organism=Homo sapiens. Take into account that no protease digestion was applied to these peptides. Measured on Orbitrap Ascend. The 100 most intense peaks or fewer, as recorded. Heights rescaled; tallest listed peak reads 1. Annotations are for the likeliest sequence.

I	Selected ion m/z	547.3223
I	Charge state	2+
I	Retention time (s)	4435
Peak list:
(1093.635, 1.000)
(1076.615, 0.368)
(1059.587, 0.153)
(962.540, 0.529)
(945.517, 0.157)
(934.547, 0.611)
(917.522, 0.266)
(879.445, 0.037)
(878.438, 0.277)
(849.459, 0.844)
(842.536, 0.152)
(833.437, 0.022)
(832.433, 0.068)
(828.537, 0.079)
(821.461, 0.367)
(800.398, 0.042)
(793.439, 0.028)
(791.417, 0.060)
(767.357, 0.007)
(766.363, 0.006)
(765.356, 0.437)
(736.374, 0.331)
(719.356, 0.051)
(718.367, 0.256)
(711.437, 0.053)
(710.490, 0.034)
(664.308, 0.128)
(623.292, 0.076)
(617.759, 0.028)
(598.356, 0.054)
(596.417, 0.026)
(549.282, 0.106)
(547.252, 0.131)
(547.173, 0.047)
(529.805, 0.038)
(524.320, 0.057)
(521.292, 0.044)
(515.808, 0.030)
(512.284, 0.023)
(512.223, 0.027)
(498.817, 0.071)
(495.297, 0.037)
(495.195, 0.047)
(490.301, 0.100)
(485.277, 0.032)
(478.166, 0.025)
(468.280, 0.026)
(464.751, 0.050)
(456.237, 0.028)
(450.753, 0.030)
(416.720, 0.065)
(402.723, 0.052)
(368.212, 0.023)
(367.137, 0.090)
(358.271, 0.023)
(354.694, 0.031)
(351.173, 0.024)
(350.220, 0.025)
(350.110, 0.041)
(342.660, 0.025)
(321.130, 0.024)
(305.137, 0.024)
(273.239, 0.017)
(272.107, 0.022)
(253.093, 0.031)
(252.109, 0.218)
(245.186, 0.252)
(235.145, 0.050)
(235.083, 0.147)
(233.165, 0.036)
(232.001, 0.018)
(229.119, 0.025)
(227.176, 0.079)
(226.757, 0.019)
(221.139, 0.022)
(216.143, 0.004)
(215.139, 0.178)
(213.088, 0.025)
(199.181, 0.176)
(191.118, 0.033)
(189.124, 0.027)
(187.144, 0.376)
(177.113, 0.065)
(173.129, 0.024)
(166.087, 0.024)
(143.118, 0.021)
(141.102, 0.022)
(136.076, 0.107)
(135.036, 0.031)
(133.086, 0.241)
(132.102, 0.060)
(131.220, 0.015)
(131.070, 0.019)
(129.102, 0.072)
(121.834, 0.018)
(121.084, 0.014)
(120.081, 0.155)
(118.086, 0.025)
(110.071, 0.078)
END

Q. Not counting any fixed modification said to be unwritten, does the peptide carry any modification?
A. Negative.

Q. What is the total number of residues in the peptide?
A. 9 amino acid residues.

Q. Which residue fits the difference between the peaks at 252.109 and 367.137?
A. The two peaks differ by 115.028; this matches aspartate (D), residue mass 115.027.

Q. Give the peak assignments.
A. 132.102 y1 | 245.186 y2 | 358.271 y3 | 842.536 y7 | 490.301 y8 2+ | 252.109 b2 | 367.137 b3 | 495.195 b4 | 623.292 b5 | 736.374 b6 | 849.459 b7 | 962.540 b8 | 227.176 y2-H2O | 235.083 b2-NH3 | 350.110 b3-NH3 | 478.166 b4-NH3 | 718.367 b6-H2O | 832.433 b7-NH3 | 416.720 b7-NH3 2+ | 945.517 b8-NH3 | 821.461 a7 | 934.547 a8 | 1093.635 p | 110.071 immonium H | 833.437 b7-NH3 iso1

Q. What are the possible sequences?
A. NHDQKLLLI
Est. probability: 99%
Could also be: -